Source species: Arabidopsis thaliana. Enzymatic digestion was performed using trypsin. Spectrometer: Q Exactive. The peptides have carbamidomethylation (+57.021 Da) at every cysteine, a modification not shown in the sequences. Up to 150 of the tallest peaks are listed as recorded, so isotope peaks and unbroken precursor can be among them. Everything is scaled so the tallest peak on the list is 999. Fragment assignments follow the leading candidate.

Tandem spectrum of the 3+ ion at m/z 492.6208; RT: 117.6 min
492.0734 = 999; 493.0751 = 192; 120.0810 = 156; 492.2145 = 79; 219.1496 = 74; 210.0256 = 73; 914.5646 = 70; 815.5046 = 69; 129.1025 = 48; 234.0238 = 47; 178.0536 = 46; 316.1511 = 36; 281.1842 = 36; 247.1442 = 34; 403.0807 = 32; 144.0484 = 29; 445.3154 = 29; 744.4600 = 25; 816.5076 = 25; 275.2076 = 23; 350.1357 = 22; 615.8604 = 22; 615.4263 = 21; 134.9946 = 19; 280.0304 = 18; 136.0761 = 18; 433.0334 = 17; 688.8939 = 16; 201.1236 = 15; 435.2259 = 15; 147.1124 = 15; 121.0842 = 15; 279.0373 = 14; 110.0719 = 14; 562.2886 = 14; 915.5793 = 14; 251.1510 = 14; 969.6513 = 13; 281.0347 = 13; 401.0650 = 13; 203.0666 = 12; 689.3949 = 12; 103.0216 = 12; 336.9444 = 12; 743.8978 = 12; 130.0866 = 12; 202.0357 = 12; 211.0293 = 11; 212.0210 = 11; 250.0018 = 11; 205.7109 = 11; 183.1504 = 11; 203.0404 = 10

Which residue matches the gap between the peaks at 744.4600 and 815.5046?
Here the gap is 71.0446, a match for alanine (A) with its residue mass of 71.0371.

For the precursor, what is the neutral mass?
Multiplying (m/z − 1.00728) by 3 gives a neutral mass of 1474.841 Da.

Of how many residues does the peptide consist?
14 residues in total.

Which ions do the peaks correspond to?
147.1124 y1+, 275.2076 y2+, 445.3154 y4+, 615.4263 y6+, 744.4600 y7+, 815.5046 y8+, 914.5646 y9+, 688.8939 y13++, 247.1442 b2+, 562.2886 b5+, 129.1025 y1-H2O+, 130.0866 y1-NH3+, 219.1496 a2+, 203.0666 int. SD, 316.1511 int. SDI, 350.1357 int. FSD, 120.0810 F immonium, 121.0842 F immonium M+1, 689.3949 y13++ M+1, 816.5076 y8+ M+1

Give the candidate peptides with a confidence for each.
VFSDIVAEGLGIKK, probability 0.99

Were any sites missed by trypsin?
Missed sites: 1, after K13.

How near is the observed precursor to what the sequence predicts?
theoretical_mz=492.6205; error=+0.7 ppm.

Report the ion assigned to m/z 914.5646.
The ion at m/z 914.5646 is y9+, corresponding to the last 9 residues (VAEGLGIKK), charge 1+.

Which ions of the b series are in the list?
b2 and b5.